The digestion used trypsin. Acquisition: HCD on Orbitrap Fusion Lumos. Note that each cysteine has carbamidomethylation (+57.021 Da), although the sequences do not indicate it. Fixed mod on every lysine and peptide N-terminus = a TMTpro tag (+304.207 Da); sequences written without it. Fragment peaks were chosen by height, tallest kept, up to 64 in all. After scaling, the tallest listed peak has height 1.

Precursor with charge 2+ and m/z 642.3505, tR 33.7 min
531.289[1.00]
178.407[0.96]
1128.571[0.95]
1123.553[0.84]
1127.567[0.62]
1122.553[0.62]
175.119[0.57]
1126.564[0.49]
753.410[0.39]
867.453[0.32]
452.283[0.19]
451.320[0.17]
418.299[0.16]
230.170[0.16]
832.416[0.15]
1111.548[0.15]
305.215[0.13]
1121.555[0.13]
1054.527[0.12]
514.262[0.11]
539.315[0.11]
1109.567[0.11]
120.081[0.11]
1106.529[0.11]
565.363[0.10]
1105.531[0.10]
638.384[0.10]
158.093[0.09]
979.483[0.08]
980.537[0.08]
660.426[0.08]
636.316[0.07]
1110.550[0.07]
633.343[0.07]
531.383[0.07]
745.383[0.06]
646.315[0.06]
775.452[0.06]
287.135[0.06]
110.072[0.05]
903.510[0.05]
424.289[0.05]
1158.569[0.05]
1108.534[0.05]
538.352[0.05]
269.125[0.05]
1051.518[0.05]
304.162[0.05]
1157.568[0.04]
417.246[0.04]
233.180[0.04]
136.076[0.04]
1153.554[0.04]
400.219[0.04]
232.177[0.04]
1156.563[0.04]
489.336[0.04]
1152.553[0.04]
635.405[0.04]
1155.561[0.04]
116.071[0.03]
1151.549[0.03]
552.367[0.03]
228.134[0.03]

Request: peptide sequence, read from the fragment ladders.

Neutral precursor mass: 1282.686 Da, from m/z 642.3505 at charge 2+.

Starting from water plus a proton (19.018), the y series reads from the C-terminus:
y1 175.119: +156.101 = R
y2 304.162: +129.043 = E
y3 417.246: +113.084 = L/I
y4 531.289: +114.043 = N
y5 646.315: +115.026 = D
y6 745.383: +99.068 = V
y7 832.416: +87.033 = S
Whole peptide (MH+) minus the last y ion: 451.28 = F with the terminal +304.21

Start at 1.007 (a proton) and follow the b series from the N-terminus:
b1 452.283: +451.276 = F with the terminal +304.21
b2 539.315: +87.032 = S
b3 638.384: +99.069 = V
b4 753.410: +115.026 = D
b5 867.453: +114.043 = N
b6 980.537: +113.084 = L/I
Going from the last b ion to the whole peptide (MH+ minus water): 285.15 = maybe E + R, or V + W; order not shown

FSVDNLER matches; calculated mass 1282.684 Da. The steps do not tell L from I, so the letters chosen there are not shown by the ladders.

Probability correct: 99%
Annotation: y1 175.119, y2 304.162, y3 417.246, y4 531.289, y5 646.315, y6 745.383, y7 832.416, b1 452.283, b2 539.315, b3 638.384, b4 753.410, b5 867.453, b6 980.537, y1-NH3 158.093, y2-NH3 287.135, y3-NH3 400.219, y4-NH3 514.262, a1 424.289, prec-H2O^2+ 633.343, immonium F 120.081, whole tag 305.215